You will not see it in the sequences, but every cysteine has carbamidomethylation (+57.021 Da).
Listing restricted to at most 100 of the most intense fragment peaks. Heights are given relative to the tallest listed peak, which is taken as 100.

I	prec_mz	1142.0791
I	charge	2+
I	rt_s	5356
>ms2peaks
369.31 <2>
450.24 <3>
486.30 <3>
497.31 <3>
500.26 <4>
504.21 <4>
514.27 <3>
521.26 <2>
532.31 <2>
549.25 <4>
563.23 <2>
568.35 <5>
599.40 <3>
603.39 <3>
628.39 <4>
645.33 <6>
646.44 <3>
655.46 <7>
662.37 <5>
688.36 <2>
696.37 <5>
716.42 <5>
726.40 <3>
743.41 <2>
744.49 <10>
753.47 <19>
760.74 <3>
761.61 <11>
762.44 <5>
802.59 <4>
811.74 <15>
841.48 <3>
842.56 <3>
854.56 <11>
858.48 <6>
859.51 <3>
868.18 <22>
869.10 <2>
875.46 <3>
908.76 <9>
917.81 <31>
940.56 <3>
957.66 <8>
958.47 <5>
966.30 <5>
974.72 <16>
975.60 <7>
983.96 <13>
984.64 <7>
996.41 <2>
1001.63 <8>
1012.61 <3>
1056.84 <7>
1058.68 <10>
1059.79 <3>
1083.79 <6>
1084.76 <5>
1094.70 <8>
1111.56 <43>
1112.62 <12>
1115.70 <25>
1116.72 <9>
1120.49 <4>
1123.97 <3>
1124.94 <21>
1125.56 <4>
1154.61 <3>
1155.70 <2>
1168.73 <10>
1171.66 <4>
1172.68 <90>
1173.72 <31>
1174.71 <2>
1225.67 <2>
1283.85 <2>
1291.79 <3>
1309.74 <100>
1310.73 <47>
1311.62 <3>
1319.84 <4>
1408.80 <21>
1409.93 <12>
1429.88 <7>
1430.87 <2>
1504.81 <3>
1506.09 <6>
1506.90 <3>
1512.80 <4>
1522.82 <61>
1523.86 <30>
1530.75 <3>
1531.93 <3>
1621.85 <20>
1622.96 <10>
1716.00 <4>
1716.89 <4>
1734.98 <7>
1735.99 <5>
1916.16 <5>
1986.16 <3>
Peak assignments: 369.31: y3; 450.24: b4; 497.31: y4; 521.26: a5; 532.31: b5-NH3; 549.25: b5; 568.35: y5; 645.33: b6-NH3; 646.44: b6-NH3 isotope; 655.46: y13++; 662.37: b6; 743.41: b7-H2O; 744.49: b7-NH3; 753.47: y7; 761.61: b7; 762.44: b7 isotope; 811.74: y16++; 854.56: y8; 858.48: b8-NH3; 859.51: b8-NH3 isotope; 868.18: y17++; 875.46: b8; 908.76: y18-H2O++; 917.81: y18++; 957.66: b9-NH3; 958.47: b9-NH3 isotope; 974.72: b9; 975.60: b9 isotope; 1001.63: y9; 1058.68: y10; 1059.79: y10 isotope; 1094.70: b10-NH3; 1111.56: b10; 1112.62: b10 isotope; 1115.70: y11; 1116.72: y11 isotope; 1154.61: y12-H2O; 1168.73: b11; 1172.68: y12; 1173.72: y12 isotope; 1225.67: b12; 1291.79: y13-H2O; 1309.74: y13; 1310.73: y13 isotope; 1408.80: y14; 1409.93: y14 isotope; 1429.88: b14; 1430.87: b14 isotope; 1504.81: y15-H2O; 1512.80: b15-H2O; 1522.82: y15; 1523.86: y15 isotope; 1530.75: b15; 1531.93: b15 isotope; 1621.85: y16; 1622.96: y16 isotope; 1716.00: b17; 1716.89: y17-H2O; 1734.98: y17; 1735.99: y17 isotope; 1986.16: b20
ID: GNYDVLVNVHGGGFTGQAQAIR[+10.0083]
Match probability: 99%
Precursor error: +0.2 ppm
Cleavages seen: 16 of 21
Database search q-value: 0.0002
Precursor neutral mass: 2282.144 Da
Order not shown by the fragments: G1-D4, G16-Q17, I21-R22

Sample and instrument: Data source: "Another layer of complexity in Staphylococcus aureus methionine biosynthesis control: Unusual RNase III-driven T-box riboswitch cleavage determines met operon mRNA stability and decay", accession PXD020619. Derived from Staphylococcus aureus subsp. aureus str. Newman. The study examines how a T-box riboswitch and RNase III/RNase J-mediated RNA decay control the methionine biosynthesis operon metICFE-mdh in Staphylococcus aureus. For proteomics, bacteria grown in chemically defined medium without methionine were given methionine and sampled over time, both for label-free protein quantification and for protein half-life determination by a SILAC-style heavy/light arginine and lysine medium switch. The peptides come from proteins digested with trypsin. Fragment ions were generated by CID. Expect fragment mass errors of up to 0.5 m/z.